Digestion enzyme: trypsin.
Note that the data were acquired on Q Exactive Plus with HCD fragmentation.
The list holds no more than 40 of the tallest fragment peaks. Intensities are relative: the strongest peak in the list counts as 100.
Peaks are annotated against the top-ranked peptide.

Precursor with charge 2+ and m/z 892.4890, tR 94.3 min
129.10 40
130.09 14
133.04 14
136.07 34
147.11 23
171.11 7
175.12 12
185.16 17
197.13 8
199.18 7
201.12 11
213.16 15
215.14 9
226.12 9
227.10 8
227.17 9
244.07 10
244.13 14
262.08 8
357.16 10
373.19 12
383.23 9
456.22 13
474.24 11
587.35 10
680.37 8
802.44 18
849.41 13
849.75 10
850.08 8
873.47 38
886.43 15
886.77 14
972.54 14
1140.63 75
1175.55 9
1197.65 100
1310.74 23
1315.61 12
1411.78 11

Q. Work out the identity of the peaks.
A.
175.12	y_1 +R
587.35	y_5
802.44	y_7 +SQ
873.47	y_8 +A
972.54	y_9 +V
1140.63	y_11 +PA
1197.65	y_12 +G
1310.74	y_13 +L
1411.78	y_14 +T
213.16	b_2 +IV
373.19	b_3 +C(cam)
474.24	b_4 +T
456.22	b_4-H2O
185.16	a_2
171.11	LG internal
197.13	TL-H2O internal
199.18	IL-CO internal
215.14	TL internal
226.12	GPA internal
227.17	IL internal
244.07	C(cam)T-H2O internal
262.08	C(cam)T internal
133.04	imm(C(cam))

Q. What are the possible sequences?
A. IVC(cam)TLGPAVASQEGILR (prob. 0.99)

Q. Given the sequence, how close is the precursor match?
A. The calculated m/z is 892.4904, so the error is -1.5 ppm.

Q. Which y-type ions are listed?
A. y1, y5, y7, y8, y9, y11, y12, y13 and y14.